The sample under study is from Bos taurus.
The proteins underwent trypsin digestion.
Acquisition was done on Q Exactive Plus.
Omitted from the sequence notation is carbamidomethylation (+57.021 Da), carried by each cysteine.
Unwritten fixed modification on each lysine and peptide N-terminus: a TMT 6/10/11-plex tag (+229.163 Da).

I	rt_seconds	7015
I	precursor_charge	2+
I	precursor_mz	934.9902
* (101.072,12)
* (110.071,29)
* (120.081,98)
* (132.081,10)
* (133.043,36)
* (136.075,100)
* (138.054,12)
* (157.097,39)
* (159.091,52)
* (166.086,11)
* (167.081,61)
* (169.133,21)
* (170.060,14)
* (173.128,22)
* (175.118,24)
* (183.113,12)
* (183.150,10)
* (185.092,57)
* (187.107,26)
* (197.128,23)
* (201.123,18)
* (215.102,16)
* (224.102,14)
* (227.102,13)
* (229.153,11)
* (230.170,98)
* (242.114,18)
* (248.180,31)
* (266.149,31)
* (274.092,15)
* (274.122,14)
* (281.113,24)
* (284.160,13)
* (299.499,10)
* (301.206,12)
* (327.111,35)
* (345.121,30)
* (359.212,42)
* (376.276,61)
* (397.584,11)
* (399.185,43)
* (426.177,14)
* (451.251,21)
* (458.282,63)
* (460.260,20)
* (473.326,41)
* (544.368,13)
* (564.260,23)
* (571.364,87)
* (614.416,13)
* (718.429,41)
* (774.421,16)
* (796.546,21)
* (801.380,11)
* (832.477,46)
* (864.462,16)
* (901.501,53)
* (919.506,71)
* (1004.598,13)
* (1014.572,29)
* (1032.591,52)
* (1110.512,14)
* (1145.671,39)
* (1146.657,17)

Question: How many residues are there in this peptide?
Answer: Residue count: 14.

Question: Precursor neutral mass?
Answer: Take the m/z, subtract 1.00728, multiply what remains by 2, and you get 1867.966 Da.

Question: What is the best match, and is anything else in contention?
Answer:
* EVIFNSLLCPSVDF (high)

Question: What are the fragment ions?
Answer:
ion	m/z
immonium F	120.081
tag ion	230.170
b3	571.364
b6	919.506
b2	458.282
b6-H2O	901.501
b7	1032.591
b5	832.477
int PSVD	399.185
b1	359.212
b4	718.429
b8	1145.671
immonium C(cam)	133.043
int CPS-H2O	327.111
int PSV-H2O	266.149
int CPS	345.121
b7-H2O	1014.572
y2	281.113
y5	564.260
a7	1004.598
int PSV	284.160
y1	166.086

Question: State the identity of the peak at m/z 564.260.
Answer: The annotation at m/z 564.260 is y5, which stands for the last 5 residues (PSVDF), charge 1+.

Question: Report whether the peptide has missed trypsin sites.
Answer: The peptide contains none.

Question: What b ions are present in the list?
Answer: b1, b2, b3, b4, b5, b6, b7 and b8.